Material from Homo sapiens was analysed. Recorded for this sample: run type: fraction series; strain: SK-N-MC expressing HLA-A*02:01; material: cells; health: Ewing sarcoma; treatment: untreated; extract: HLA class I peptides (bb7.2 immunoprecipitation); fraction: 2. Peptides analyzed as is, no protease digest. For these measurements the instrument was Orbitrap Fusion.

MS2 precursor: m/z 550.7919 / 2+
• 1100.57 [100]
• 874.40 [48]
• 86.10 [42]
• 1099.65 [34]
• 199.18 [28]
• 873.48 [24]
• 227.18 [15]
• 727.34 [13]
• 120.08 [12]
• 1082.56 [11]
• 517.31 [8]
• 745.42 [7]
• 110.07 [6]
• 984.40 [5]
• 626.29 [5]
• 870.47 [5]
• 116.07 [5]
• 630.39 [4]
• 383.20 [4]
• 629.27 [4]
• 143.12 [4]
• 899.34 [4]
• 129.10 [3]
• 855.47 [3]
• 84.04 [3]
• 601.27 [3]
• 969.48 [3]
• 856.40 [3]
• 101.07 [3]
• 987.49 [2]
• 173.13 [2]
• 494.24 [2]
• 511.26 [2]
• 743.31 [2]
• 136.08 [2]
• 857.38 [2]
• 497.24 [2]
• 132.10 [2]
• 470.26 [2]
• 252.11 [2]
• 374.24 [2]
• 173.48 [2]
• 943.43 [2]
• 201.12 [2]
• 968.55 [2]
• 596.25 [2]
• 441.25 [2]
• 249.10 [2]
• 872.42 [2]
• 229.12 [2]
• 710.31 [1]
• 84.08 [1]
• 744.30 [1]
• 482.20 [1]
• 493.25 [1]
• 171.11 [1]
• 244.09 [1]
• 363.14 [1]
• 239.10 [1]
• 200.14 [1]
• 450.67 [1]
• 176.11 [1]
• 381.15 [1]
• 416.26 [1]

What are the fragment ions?
1100.57: prec | 874.40: y7 | 86.10: imm(L/I) | 199.18: a2 | 227.18: b2 | 727.34: y6 | 120.08: imm(F) | 110.07: imm(H) | 626.29: y5 | 383.20: y3 | 84.04: imm(Q-NH3) | 969.48: b8 | 856.40: y7-H2O | 101.07: imm(Q) | 987.49: y8 | 511.26: y4 | 857.38: y7-NH3 | 132.10: y1 | 252.11: HN internal | 374.24: b3 | 229.12: y2-NH3 | 710.31: y6-NH3 | 482.20: TDQH internal | 493.25: y4-H2O | 244.09: DQ internal | 381.15: DQH internal

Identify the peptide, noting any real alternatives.
LLFTDQHNI [very high]

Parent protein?
Breast cancer type 2 susceptibility protein (BRCA2, P51587), residues 1356 to 1364.

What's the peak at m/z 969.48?
The signal at m/z 969.48 corresponds to b8, namely the first 8 residues (LLFTDQHN), charge 1+.